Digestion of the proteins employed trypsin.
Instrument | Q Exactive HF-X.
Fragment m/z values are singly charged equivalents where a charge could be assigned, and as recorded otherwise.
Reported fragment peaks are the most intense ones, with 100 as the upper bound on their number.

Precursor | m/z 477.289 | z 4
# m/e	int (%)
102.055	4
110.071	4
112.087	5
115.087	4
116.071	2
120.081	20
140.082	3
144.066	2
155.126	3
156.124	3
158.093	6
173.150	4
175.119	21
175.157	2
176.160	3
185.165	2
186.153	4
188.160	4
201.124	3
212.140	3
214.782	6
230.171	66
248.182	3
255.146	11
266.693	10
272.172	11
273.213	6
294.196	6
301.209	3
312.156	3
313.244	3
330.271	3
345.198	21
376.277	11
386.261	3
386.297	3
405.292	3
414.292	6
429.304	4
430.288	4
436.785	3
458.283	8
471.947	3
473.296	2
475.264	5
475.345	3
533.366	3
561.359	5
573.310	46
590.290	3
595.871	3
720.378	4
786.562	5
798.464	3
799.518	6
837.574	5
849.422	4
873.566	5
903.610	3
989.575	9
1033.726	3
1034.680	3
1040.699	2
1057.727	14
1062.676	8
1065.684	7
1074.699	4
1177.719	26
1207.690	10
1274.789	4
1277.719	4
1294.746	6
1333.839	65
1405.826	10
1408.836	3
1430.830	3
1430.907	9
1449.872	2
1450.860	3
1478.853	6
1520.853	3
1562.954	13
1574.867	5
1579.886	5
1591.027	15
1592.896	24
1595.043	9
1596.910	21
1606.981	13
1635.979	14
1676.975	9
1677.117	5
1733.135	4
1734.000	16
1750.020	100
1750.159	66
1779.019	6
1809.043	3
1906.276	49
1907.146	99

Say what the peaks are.
175.119 is y_1 +R, 272.172 is y_2 +P, 1057.727 is y_5 +K[TMT6plex]AK[TMT6plex], 1333.839 is y_7 +FE, 345.198 is b_1 +[TMT6plex]-D, 458.283 is b_2 +L, 573.310 is b_3 +D, 720.378 is b_4 +F, 849.422 is b_5 +E, 1277.719 is b_7 +K[TMT6plex]A, 158.093 is y_1-NH3, 255.146 is y_2-NH3, 1040.699 is y_5-NH3, 430.288 is a_2, 786.562 is int K[TMT6plex]AK[TMT6plex], 102.055 is imm E, 112.087 is imm R-NH3, 120.081 is imm F, 230.171 is cleaved tag

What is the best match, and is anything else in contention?
[TMT6plex]-DLDFEK[TMT6plex]AK[TMT6plex]PR
ID confidence: firm